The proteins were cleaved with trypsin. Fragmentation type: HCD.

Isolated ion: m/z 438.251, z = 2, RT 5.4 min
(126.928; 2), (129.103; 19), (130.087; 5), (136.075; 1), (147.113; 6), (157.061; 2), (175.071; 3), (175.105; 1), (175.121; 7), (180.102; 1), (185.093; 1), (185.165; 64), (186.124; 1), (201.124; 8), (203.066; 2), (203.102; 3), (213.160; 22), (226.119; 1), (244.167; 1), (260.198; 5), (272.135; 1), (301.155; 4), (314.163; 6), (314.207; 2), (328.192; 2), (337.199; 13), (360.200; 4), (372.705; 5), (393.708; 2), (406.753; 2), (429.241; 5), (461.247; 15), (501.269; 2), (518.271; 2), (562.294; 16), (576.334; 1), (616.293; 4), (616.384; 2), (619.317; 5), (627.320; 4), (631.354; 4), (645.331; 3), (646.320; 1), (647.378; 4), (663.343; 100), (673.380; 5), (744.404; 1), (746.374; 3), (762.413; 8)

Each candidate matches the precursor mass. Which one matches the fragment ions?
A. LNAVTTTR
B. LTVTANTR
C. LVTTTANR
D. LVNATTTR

The answer is C, LVTTTANR. Count of matched b and y ions: 2 for A, 5 for B, 8 for C and 4 for D.

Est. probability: 99%
Assignments: 175.121 = y1, 185.093 = TT-H2O internal, 185.165 = a2, 201.124 = VT internal, 203.102 = TT internal, 213.160 = b2, 272.135 = y2-NH3, 314.207 = b3, 360.200 = y3, 372.705 = y7-H2O²⁺, 461.247 = y4, 562.294 = y5, 645.331 = y6-H2O, 646.320 = y6-NH3, 663.343 = y6, 744.404 = y7-H2O, 762.413 = y7